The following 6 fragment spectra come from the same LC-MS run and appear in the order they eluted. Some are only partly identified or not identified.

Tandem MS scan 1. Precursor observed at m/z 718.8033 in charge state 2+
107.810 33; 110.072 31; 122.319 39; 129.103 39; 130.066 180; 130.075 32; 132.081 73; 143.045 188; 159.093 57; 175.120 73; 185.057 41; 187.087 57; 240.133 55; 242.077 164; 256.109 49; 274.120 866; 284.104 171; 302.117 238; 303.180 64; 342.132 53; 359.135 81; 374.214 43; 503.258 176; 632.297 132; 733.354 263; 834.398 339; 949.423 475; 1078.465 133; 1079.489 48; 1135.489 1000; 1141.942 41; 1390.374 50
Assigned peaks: {"y1": 175.120, "y2": 303.180, "y3": 374.214, "y4": 503.258, "y5": 632.297, "y6": 733.354, "y7": 834.398, "y8": 949.423, "y9": 1078.465, "y10": 1135.489, "b2": 302.117, "b3": 359.135, "b2-H2O": 284.104, "a2": 274.120, "imm W": 159.093}
Shortlist:
1. DWGEDTTEEAQR	almost certain
Precursor error: +4.8 ppm | Explained intensity: 78% | Source protein: Eukaryotic translation initiation factor 5 (EIF5, P55010) | Position in protein: 202-213 | Species: Homo sapiens | Precursor neutral mass: 1435.592 Da

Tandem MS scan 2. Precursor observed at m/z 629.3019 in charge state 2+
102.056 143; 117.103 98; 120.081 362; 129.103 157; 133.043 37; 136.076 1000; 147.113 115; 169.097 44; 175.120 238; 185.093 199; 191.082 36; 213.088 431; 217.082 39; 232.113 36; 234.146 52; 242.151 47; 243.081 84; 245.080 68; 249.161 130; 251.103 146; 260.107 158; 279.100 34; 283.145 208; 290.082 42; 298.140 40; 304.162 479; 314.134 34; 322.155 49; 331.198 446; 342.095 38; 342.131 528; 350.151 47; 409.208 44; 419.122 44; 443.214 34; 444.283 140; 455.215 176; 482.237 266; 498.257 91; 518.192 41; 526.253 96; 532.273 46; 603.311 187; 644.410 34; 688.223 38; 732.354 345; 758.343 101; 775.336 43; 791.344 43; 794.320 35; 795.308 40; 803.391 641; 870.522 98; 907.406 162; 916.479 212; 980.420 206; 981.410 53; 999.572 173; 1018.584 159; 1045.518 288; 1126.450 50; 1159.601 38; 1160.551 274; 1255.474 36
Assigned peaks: {"y1": 175.120, "y2": 304.162, "y4": 532.273, "y5": 603.311, "y6": 732.354, "y7": 803.391, "y8": 916.479, "y9": 1045.518, "y10": 1160.551, "b2": 213.088, "b3": 342.131, "b4": 455.215, "b5": 526.253, "a2": 185.093, "a3": 314.134, "a5": 498.257, "ELAE internal": 443.214, "imm E": 102.056}
Shortlist:
1. PDELAEALDER	almost certain
Precursor error: +0.6 ppm | Explained intensity: 45% | Source protein: PDZ domain-containing protein GIPC1 (GIPC1, O14908) | Position in protein: 297-307 | Species: Homo sapiens | Precursor neutral mass: 1256.589 Da

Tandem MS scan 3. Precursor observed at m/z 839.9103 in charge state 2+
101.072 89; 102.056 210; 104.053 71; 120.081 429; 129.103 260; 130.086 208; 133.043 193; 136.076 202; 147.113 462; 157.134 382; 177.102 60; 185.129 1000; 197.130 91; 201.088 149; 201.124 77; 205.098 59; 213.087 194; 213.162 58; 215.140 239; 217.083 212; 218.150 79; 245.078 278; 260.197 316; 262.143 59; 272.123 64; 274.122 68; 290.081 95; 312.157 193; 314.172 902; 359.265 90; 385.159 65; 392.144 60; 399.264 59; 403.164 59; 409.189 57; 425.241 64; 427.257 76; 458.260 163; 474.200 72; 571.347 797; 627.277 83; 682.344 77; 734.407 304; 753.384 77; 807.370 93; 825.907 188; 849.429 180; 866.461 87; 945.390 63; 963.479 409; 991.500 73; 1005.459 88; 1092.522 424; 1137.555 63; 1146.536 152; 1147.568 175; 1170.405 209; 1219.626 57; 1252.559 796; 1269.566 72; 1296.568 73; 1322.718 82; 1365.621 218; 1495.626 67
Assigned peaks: {"y1": 147.113, "y2": 260.197, "y3": 359.265, "y5": 571.347, "y6": 734.407, "y7": 849.429, "y8": 963.479, "y9": 1092.522, "y10": 1252.559, "y11": 1365.621, "b2": 185.129, "b3": 314.172, "b4": 427.257, "b8": 945.390, "y1-H2O": 129.103, "y1-NH3": 130.086, "a2": 157.134, "a4": 399.264, "AE internal": 201.088, "PD internal": 213.087, "VL internal": 213.162, "LC[+57.0215] internal": 274.122, "C[+57.0215]E internal": 290.081, "PDV internal": 312.157, "ELC[+57.0215] internal": 403.164, "PDVL internal": 425.241, "AELC[+57.0215] internal": 474.200, "imm E": 102.056, "imm C(cam)": 133.043, "imm Y": 136.076}
Shortlist:
1. LAELC[+57.0215]ENDYPDVLK	highly likely
Precursor error: +8.4 ppm | Explained intensity: 69% | Source protein: Protein diaphanous homolog 1 (DIAPH1, O60610) | Position in protein: 1023-1036 | Species: Homo sapiens | Precursor neutral mass: 1677.806 Da

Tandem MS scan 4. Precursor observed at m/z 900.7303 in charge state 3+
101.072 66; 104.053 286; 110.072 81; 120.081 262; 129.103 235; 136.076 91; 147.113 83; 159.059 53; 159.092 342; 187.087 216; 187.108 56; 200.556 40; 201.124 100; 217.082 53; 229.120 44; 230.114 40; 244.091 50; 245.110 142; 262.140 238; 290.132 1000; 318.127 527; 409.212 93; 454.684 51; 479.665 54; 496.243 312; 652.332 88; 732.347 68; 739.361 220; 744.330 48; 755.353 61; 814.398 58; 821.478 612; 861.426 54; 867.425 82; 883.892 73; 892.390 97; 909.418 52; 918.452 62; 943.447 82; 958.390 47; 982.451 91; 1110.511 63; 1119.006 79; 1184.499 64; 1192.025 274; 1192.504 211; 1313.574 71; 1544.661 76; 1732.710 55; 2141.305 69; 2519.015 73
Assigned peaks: {"y1": 147.113, "y2": 262.140, "y3": 409.212, "y4": 496.243, "y6": 652.332, "y7": 739.361, "y8": 867.425, "y9": 982.451, "y12": 1313.574, "y21²⁺": 1192.025, "b2": 318.127, "y1-H2O": 129.103, "y2-NH3": 245.110, "b9-NH3": 1184.499, "a2": 290.132, "VS internal": 187.108, "DT internal": 217.082, "imm Q": 101.072, "imm M": 104.053, "imm H": 110.072, "imm F": 120.081, "imm W": 159.092}
Shortlist:
1. MWFDNQIHEADTTEN[+0.9840]QSGVSFDK	about even
2. MWFDNQIHEADTTENQSGVSFDK at M+1	less likely
3. MWFDN[+0.9840]QIHEADTTENQSGVSFDK	less likely
Source protein: Sodium/potassium-transporting ATPase subunit alpha-1 (ATP1A1, P05023) | Position in protein: 391-413 | Species: Homo sapiens | Precursor neutral mass: 2699.169 Da

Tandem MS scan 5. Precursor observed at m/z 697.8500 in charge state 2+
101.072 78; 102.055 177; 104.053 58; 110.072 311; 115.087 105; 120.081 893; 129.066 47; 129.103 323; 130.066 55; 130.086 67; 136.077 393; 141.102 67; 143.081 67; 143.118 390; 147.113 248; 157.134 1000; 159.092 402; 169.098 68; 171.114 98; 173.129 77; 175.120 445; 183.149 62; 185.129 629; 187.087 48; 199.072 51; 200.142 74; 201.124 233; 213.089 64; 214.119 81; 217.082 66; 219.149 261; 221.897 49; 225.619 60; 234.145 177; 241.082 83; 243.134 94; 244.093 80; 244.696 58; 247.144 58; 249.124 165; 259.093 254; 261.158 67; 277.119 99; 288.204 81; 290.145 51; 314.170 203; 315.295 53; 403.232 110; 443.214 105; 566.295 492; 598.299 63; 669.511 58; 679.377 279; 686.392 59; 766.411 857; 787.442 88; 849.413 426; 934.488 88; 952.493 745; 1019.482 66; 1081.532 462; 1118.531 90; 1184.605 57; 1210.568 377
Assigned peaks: {"y1": 175.120, "y2": 290.145, "y3": 403.232, "y4": 566.295, "y5": 679.377, "y6": 766.411, "y7": 952.493, "y8": 1081.532, "y9": 1210.568, "b2": 185.129, "b3": 314.170, "b4": 443.214, "y7-H2O": 934.488, "a2": 157.134, "SI-CO internal": 173.129, "SI internal": 201.124, "EE-H2O internal": 241.082, "LE internal": 243.134, "EE internal": 259.093, "imm E": 102.055, "imm Y": 136.077, "imm W": 159.092}
Shortlist:
1. ALEEWSIYIDR	almost certain
Precursor error: -1.7 ppm | Explained intensity: 58% | Source protein: DNA-dependent protein kinase catalytic subunit (PRKDC, P78527) | Position in protein: 772-782 | Species: Homo sapiens | Precursor neutral mass: 1393.685 Da

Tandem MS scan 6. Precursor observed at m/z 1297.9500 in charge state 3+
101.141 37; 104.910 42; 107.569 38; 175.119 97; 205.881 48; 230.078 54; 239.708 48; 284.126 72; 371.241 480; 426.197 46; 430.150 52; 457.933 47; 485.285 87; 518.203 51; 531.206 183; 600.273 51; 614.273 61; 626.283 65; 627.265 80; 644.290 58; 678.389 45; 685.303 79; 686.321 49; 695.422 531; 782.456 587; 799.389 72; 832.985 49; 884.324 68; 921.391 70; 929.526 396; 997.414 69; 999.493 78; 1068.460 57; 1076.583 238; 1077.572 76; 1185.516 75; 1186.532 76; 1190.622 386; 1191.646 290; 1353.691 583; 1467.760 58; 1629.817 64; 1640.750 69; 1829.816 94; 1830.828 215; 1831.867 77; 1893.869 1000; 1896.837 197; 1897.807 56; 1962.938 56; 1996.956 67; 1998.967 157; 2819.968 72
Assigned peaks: {"y1": 175.119, "y3": 371.241, "y4": 485.285, "y6": 695.422, "y7": 782.456, "y8": 929.526, "y9": 1076.583, "y10": 1190.622, "y11": 1353.691, "y17": 1996.956, "y6-NH3": 678.389, "ND internal": 230.078}
Shortlist:
1. [+42.0106]-QSTTGHC[+57.0215]VHMRGLPYKATENDIYNFFSPLNPVR	highly likely
Precursor error: -8.7 ppm | Explained intensity: 46% | Source protein: Heterogeneous nuclear ribonucleoprotein F (HNRNPF, P52597) | Position in protein: 284-316 | Species: Homo sapiens | Precursor neutral mass: 3890.828 Da

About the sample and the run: Sample organism: Homo sapiens. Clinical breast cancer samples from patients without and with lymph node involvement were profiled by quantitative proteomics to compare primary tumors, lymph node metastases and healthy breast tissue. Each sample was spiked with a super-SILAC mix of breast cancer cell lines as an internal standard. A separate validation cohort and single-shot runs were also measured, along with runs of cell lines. Experimental condition: material: cell line. Fragmentation | HCD.